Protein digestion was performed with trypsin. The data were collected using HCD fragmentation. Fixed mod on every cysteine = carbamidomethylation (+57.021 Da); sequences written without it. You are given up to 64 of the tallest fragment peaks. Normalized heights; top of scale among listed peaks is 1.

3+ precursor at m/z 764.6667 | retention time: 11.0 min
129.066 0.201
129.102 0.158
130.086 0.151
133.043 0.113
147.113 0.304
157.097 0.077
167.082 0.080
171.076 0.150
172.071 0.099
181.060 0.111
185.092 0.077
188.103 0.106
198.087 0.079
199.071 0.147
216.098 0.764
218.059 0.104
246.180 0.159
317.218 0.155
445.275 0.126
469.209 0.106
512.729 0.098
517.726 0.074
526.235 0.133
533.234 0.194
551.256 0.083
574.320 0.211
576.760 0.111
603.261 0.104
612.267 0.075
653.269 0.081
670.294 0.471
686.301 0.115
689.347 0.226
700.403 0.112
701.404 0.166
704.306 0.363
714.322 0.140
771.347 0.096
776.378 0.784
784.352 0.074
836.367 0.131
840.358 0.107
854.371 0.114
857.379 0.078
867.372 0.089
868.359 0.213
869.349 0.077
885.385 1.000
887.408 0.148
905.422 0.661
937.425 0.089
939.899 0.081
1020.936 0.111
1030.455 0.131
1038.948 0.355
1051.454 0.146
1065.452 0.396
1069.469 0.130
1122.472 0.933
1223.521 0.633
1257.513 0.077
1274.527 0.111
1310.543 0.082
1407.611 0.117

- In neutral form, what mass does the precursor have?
  2290.978 Da. Working: subtract the proton mass 1.00728 from the m/z, then multiply by 3.

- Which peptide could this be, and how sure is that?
  TNPTHYGNPSTGCESDEQAVK
Conf.: 0.99

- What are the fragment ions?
  129.102	y_1-H2O
130.086	y_1-NH3
133.043	imm(C(cam))
147.113	y_1
157.097	int(PS-CO)
167.082	int(PS-H2O)
172.071	int(GN)
185.092	int(PS)
188.103	a_2
198.087	b_2-H2O
199.071	b_2-NH3
216.098	b_2
218.059	int(GC)
246.180	y_2
317.218	y_3
445.275	y_4
526.235	b_10-H2O++
533.234	y_9++
551.256	b_5
574.320	y_5
576.760	b_11-H2O++
603.261	y_11-H2O++
612.267	y_11++
670.294	int(PTHYGN)
689.347	y_6
704.306	y_13++
714.322	b_6
771.347	b_7
776.378	y_7
867.372	b_8-H2O
868.359	b_8-NH3
885.385	b_8
887.408	y_8-H2O
905.422	y_8
939.899	y_17++
1038.948	y_19++
1051.454	b_10-H2O
1065.452	y_9
1069.469	b_10
1122.472	y_10
1223.521	y_11
1310.543	y_12
1407.611	y_13

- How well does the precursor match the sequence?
  The calculated value is m/z 764.6660, and the resulting error is +1.0 ppm.